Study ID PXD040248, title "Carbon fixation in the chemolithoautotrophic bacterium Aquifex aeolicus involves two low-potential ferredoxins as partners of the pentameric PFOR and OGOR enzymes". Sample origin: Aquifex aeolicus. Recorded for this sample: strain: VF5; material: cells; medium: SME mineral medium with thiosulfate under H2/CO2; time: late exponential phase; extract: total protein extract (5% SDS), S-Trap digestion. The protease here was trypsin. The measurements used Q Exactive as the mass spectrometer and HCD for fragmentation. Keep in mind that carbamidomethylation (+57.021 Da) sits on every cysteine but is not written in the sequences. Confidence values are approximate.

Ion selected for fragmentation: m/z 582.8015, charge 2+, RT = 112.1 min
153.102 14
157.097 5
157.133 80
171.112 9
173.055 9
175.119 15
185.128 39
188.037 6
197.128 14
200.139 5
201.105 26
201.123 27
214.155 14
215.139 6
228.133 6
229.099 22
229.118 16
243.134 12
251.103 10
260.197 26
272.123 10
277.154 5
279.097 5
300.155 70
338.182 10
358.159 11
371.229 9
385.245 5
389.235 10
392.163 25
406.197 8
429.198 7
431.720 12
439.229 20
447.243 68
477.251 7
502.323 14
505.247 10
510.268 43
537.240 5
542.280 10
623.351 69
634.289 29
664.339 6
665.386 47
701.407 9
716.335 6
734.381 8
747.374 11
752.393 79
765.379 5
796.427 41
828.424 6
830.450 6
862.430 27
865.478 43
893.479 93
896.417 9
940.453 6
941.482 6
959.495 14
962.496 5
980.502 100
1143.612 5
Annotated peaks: y2 (260.197), y3 (389.235), y4 (502.323), y5 (665.386), y6 (796.427), y7 (893.479), y7^2+ (447.243), b2 (173.055), b3 (272.123), y3-H2O (371.229), internal PMY (392.163), internal YIE (406.197), internal PMYI (505.247), internal MYIE (537.240), internal PMYIE (634.289), internal PMYIEL (747.374)
Likeliest peptide: GDVPMYIELK
Conf.: 99%
Chemical formula: C53H85N11O16S | Theoretical neutral mass: 1163.5896 Da | Error: -1.0 ppm | Cleavages seen: 7 of 9 | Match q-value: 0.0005 | Organism: Aquifex aeolicus | Specificity: one end was not made by the enzyme